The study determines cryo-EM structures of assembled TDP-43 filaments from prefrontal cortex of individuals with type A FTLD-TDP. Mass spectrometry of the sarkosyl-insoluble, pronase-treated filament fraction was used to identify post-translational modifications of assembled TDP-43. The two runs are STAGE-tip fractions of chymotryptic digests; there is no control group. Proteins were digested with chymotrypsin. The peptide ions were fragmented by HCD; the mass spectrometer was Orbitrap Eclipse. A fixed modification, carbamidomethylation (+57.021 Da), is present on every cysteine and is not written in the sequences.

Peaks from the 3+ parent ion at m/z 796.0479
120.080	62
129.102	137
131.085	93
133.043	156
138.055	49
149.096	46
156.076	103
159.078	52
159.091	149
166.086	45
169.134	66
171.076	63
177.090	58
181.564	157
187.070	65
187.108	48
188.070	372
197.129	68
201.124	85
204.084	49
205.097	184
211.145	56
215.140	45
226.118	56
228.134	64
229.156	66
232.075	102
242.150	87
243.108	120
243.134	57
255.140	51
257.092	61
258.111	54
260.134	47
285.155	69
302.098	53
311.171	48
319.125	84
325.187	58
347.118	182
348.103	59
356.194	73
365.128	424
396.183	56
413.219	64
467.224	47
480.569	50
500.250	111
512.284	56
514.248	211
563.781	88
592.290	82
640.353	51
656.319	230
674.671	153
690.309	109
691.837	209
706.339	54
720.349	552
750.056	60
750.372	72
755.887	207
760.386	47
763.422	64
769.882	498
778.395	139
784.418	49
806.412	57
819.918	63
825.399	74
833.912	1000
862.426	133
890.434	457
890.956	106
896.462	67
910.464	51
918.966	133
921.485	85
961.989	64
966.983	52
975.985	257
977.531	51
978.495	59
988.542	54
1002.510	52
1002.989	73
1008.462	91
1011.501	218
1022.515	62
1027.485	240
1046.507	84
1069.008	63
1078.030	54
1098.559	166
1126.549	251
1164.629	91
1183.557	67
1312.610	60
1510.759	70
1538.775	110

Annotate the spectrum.
133.043 imm. C(cam); 159.091 imm. W; 201.124 int(IS); 205.097 y1; 228.134 int(VQ); 232.075 int(AC); 242.150 int(QI); 243.108 int(GNA); 285.155 int(VGQ); 347.118 y2-H2O; 356.194 int(VGQA); 365.128 y2; 514.248 b8 2+; 563.781 b9 2+; 592.290 b10 2+; 656.319 b11 2+; 690.309 b5; 691.837 b12 2+; 720.349 b13 2+; 769.882 b14 2+; 825.399 b15-NH3 2+; 833.912 b15 2+; 862.426 a7; 890.434 b7; 896.462 y17-H2O 2+; 918.966 b17 2+; 966.983 b18-H2O 2+; 975.985 b18 2+; 1002.510 b19-H2O 2+; 1002.989 b19-NH3 2+; 1011.501 b19 2+; 1027.485 b8; 1098.559 a9; 1126.549 b9; 1510.759 a14; 1538.775 b14

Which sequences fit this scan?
{"MRECISIHVGQAGVQIGNACW": "confident, 99%"}

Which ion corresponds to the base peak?
The ion b15 2+ accounts for m/z 833.912: the first 15 residues (MRECISIHVGQAGVQ), charge 2+.

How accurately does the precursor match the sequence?
The expected m/z is 796.0453, making the error +3.3 ppm.

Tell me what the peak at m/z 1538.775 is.
The m/z 1538.775 peak is b14, meaning the first 14 residues (MRECISIHVGQAGV), charge 1+.

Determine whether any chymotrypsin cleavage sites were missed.
No missed cleavages.